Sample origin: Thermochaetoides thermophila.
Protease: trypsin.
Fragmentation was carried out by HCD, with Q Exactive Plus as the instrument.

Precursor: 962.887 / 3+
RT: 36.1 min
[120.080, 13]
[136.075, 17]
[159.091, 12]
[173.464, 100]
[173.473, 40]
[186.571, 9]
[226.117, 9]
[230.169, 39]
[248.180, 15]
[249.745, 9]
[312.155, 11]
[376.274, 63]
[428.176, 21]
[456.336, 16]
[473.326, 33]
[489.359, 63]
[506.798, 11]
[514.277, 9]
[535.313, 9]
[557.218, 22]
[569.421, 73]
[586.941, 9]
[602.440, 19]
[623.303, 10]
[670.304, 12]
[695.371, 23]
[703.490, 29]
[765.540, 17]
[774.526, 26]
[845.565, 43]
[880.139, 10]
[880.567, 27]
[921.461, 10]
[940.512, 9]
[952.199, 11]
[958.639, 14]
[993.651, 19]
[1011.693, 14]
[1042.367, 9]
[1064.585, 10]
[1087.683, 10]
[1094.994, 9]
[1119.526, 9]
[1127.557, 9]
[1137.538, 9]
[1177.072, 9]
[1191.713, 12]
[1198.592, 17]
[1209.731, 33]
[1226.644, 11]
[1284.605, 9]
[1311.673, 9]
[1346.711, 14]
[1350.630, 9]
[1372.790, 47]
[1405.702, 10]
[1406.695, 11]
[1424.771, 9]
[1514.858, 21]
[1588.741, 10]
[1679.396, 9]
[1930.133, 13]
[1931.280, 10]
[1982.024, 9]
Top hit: [+229.1629]-LLIPVDLSEYPSNEEIAATLLK[+229.1629], 0.99
Calculated monoisotopic mass: 2885.6407 Da
Bonds covered: 15 of 21
From protein: ATP citrate synthase (CTHT_0015970, G0S248)
Species: Chaetomium thermophilum
Observed mass: 2885.639 Da
Stretches of unproven order: L1-L2, P4-V5, S8-E9, P11-E14
Annotated peaks:
* 376.274 = y1
* 489.359 = y2
* 602.440 = y3
* 703.490 = y4
* 774.526 = y5
* 845.565 = y6
* 958.639 = y7
* 1087.683 = y8
* 1514.858 = y12
* 456.336 = b2
* 569.421 = b3
* 765.540 = b5
* 880.567 = b6
* 993.651 = b7
* 1209.731 = b9
* 1372.790 = b10
* 1191.713 = b9-H2O
* 312.155 = int(PVD)
* 428.176 = int(PSNE)
* 557.218 = int(PSNEE)
* 670.304 = int(PSNEEI)
* 136.075 = Imm-Y
* 230.169 = tag ion